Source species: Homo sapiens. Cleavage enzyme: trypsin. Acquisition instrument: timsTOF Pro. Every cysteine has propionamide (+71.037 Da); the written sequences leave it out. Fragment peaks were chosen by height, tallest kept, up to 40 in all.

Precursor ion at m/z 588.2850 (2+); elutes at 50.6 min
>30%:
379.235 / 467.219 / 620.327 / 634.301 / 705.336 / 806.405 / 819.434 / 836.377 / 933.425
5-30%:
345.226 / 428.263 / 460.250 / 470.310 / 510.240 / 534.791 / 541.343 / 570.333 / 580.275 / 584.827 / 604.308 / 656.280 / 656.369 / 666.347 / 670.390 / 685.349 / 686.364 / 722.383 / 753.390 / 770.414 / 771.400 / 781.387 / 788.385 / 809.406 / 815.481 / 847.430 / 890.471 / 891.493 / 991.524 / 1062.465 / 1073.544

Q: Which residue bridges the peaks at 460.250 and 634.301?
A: Measured gap 174.051 versus residue mass 174.046: a match to cysteine (C) with propionamide.

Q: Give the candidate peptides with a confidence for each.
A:
  IEPMACDGLR, probability 99%

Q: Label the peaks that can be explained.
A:
345.226 y3
460.250 y4
467.219 y8++
634.301 y5
705.336 y6
836.377 y7
933.425 y8
1062.465 y9